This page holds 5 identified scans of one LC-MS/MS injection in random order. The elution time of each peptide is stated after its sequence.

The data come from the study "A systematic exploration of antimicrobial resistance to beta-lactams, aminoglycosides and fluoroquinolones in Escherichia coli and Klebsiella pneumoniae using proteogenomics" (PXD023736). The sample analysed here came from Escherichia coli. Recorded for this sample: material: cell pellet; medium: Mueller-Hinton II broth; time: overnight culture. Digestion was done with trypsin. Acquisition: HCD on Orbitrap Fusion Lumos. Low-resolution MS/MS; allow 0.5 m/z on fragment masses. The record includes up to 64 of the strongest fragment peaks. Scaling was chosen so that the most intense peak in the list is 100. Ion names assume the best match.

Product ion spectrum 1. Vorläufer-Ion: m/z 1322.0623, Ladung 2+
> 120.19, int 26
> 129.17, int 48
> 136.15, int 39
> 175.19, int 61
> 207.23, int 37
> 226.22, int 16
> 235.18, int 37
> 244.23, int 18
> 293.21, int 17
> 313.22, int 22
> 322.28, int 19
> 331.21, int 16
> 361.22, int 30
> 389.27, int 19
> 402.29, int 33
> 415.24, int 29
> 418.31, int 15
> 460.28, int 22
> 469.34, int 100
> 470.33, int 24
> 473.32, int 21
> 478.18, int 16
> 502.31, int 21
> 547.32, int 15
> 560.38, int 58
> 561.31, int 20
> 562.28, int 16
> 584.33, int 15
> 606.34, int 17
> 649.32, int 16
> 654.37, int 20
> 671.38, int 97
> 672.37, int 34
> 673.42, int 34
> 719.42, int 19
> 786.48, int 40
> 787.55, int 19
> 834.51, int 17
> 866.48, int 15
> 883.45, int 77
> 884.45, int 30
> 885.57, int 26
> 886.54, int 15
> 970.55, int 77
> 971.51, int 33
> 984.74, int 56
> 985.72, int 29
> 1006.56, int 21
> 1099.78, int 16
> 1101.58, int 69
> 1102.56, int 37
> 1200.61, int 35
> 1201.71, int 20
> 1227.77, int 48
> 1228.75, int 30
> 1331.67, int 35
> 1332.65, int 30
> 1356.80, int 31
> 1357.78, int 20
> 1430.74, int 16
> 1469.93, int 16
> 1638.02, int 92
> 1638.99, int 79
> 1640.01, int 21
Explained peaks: 120.19 -> immonium F, 136.15 -> immonium Y, 175.19 -> y1+, 207.23 -> a2+, 235.18 -> b2+, 322.28 -> y2+, 460.28 -> b4-H2O+, 469.34 -> y3+, 470.33 -> y3+ isotope, 478.18 -> b4+, 547.32 -> b5-H2O+, 584.33 -> y4+, 654.37 -> y5-NH3+, 671.38 -> y5+, 672.37 -> y5+ isotope, 786.48 -> y6+, 787.55 -> y6+ isotope, 866.48 -> y7-NH3+, 883.45 -> y7+, 884.45 -> y7+ isotope, 970.55 -> y8+, 971.51 -> y8+ isotope, 1101.58 -> y9+, 1102.56 -> y9+ isotope, 1200.61 -> y10+, 1201.71 -> y10+ isotope, 1331.67 -> y11+, 1332.65 -> y11+ isotope, 1430.74 -> y12+
Leading candidate: AYENSFSGNQDVMVMSPDSDFFR
Chance of being right: 99%
Elution time: 61.5 minutes

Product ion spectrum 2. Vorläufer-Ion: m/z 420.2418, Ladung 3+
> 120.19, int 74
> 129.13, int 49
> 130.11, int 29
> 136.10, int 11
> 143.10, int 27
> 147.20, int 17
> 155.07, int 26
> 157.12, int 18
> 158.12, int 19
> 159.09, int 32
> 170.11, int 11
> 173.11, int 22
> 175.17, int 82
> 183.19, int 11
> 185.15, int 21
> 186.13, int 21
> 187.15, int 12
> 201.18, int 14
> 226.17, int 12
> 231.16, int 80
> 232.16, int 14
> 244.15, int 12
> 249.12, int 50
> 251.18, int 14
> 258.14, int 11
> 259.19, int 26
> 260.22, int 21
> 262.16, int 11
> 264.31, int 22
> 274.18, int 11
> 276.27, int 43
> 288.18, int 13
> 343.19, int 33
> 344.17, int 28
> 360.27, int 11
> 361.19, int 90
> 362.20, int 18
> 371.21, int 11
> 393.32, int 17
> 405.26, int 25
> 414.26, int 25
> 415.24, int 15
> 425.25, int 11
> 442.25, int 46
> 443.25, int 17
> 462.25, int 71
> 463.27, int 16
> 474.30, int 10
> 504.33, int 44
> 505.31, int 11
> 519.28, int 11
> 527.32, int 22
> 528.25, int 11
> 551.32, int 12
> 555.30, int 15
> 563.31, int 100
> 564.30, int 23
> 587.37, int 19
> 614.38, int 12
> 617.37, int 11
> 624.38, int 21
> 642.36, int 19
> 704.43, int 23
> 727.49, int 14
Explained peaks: 129.13 -> a1+, 157.12 -> y1-H2O+, 158.12 -> y1-NH3+, 175.17 -> y1+, 186.13 -> a2+, 259.19 -> y2-NH3+, 276.27 -> y2+, 343.19 -> b3+, 405.26 -> y3+, 425.25 -> b4-NH3+, 442.25 -> b4+, 443.25 -> b4+ isotope, 504.33 -> y4+, 505.31 -> y4+ isotope, 555.30 -> b5+, 617.37 -> y5+, 624.38 -> b6-H2O+, 642.36 -> b6+, 704.43 -> y6+
Leading candidate: RGEVISIVETR
Chance of being right: 99%
Elution time: 21.5 minutes

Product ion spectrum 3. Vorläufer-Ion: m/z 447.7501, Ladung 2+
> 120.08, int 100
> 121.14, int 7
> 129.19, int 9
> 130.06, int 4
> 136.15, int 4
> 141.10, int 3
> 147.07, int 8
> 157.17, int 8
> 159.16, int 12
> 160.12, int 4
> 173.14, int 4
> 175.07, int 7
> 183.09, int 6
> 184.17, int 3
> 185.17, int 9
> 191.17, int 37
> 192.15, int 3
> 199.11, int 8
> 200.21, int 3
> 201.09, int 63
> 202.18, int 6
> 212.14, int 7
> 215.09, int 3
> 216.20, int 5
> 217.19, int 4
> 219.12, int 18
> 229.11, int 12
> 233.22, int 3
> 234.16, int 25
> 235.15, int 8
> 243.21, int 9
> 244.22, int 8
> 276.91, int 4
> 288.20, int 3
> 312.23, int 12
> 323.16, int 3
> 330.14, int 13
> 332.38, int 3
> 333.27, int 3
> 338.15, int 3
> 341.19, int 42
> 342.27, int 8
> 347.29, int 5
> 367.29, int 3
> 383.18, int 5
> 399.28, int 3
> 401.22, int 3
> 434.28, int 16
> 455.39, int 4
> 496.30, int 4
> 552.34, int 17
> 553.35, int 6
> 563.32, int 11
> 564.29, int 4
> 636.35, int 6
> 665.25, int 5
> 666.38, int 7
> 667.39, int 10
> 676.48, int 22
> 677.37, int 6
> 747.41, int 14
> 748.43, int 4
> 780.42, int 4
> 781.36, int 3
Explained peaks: 129.19 -> y1-H2O+, 147.07 -> y1+, 191.17 -> a2+, 201.09 -> b2-H2O+, 216.20 -> y2-H2O+, 219.12 -> b2+, 234.16 -> y2+, 347.29 -> y3+, 434.28 -> y4+, 563.32 -> y5+, 564.29 -> y5+ isotope, 676.48 -> y6+, 677.37 -> y6+ isotope, 747.41 -> y7+, 748.43 -> b7+
Leading candidate: FALESISK
Chance of being right: 99%
Elution time: 25.9 minutes

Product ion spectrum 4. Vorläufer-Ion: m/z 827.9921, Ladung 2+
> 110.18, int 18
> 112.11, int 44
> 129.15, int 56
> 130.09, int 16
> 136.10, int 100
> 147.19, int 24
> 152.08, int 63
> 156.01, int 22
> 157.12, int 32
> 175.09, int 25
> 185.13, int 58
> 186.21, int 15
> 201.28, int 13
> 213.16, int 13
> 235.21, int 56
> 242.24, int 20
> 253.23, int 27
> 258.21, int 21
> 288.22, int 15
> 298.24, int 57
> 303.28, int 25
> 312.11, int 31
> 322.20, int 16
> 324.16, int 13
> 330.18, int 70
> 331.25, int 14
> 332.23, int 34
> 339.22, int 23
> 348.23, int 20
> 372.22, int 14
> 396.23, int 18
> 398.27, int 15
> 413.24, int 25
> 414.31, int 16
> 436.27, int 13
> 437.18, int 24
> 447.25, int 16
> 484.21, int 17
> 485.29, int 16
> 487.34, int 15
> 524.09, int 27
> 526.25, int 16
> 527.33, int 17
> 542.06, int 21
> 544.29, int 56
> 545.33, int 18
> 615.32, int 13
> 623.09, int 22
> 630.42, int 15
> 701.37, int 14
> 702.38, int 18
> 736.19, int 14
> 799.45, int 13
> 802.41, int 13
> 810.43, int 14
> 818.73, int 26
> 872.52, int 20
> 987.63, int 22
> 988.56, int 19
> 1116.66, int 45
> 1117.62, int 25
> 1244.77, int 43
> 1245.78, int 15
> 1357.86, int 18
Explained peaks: 129.15 -> y1-H2O+, 147.19 -> y1+, 157.12 -> a2+, 185.13 -> b2+, 298.24 -> b3+, 303.28 -> y2+, 623.09 -> y10++, 630.42 -> y5+, 736.19 -> y12++, 872.52 -> y7+, 987.63 -> y8+, 1116.66 -> y9+, 1117.62 -> y9+ isotope, 1244.77 -> y10+, 1245.78 -> y10+ isotope, 1357.86 -> y11+
Leading candidate: ALLLKEDEIVIDRK
Chance of being right: 99%
Elution time: 30.2 minutes

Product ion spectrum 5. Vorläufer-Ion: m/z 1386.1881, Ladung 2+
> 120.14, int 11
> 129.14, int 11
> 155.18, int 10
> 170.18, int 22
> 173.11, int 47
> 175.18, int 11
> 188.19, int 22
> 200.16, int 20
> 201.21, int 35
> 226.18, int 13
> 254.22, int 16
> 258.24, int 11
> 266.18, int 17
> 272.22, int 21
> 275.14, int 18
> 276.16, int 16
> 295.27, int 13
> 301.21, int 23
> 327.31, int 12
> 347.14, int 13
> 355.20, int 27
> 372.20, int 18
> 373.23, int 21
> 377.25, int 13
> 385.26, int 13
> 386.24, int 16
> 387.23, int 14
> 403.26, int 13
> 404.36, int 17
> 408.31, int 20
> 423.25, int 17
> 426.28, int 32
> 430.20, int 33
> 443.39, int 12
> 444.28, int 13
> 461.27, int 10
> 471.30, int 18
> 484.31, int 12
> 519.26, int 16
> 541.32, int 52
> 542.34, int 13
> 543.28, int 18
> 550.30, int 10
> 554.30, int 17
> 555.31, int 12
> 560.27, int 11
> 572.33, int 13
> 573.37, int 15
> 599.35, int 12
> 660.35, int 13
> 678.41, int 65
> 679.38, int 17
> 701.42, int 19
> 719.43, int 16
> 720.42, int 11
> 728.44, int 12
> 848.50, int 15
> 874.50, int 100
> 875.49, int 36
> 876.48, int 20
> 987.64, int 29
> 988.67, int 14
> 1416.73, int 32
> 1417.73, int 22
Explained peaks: 120.14 -> immonium F, 129.14 -> y1-H2O+, 173.11 -> a2+, 201.21 -> b2+, 254.22 -> b3-H2O+, 258.24 -> y2-H2O+, 272.22 -> b3+, 355.20 -> b4-H2O+, 373.23 -> b4+, 386.24 -> y3-H2O+, 404.36 -> y3+, 426.28 -> b5-H2O+, 444.28 -> b5+, 541.32 -> y4+, 542.34 -> y4+ isotope, 554.30 -> b6-H2O+, 572.33 -> b6+, 660.35 -> y5-H2O+, 678.41 -> y5+, 679.38 -> y5+ isotope, 701.42 -> b7-H2O+, 719.43 -> b7+, 848.50 -> b8-H2O+, 874.50 -> y7+, 875.49 -> y7+ isotope, 987.64 -> y8+, 988.67 -> y8+ isotope, 1416.73 -> y12+, 1417.73 -> y12+ isotope
Leading candidate: TVATAQFFITGAFPGC[Carbamidomethyl]DIPVHHQEK
Chance of being right: 99%
Elution time: 48.4 minutes